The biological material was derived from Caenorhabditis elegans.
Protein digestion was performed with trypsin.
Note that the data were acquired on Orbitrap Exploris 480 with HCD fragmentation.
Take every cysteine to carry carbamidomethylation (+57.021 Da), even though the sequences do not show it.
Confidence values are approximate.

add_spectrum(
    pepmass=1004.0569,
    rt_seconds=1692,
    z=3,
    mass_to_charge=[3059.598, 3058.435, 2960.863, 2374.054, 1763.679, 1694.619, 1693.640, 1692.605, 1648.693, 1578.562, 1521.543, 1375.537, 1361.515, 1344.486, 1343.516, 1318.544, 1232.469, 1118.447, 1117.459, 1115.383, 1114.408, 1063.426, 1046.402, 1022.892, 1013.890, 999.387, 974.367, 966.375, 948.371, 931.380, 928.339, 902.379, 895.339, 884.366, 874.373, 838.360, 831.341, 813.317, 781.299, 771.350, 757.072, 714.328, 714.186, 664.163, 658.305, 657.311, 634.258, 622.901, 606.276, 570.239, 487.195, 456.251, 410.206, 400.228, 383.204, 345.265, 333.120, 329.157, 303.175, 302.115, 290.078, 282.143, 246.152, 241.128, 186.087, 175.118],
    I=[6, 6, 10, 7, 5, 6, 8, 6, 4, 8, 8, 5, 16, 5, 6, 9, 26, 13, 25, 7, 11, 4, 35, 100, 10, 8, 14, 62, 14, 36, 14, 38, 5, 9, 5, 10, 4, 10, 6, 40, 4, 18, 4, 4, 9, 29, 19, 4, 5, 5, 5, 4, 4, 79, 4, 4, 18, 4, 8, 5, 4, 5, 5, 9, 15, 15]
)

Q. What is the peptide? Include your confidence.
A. GAGM[Oxidation]PGM[Oxidation]FGGAPPSAGGGCEDADCGGPCPGAR
Posterior probability: 0.99
Other candidates: none found

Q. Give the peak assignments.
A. 1022.892 (y21²⁺); 400.228 (y4); 966.375 (b11); 771.350 (y8); 902.379 (b11-CH4SO); 931.380 (y9); 1046.402 (y10); 657.311 (y6); 1232.469 (y12); 333.120 (b4); 714.328 (y7); 1361.515 (y13); 186.087 (b3); 175.118 (y1); 948.371 (b11-H2O); 974.367 (y20²⁺); 1013.890 (y21-H2O²⁺); 1318.544 (b15); 1521.543 (y14); 1578.562 (y15); 303.175 (y3); 1692.605 (y17); 781.299 (b8); 1343.516 (y13-H2O); 302.115 (internal-GM[Oxidation]P); 487.195 (b6); 246.152 (y2); 895.339 (b10); 1344.486 (y13-NH3); 282.143 (internal-PPS); 383.204 (y4-NH3); 290.078 (internal-CE); 329.157 (y6²⁺); 831.341 (b10-CH4SO); 1063.426 (b12)

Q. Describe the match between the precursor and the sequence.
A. Theoretical m/z = 1004.0596, thus error = -2.6 ppm.

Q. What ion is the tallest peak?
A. At m/z 1022.892: y21²⁺, corresponding to the last 21 residues (PPSAGGGCEDADCGGPCPGAR), charge 2+.

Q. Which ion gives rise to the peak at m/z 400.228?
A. The ion at m/z 400.228 is y4, corresponding to the last 4 residues (PGAR), charge 1+.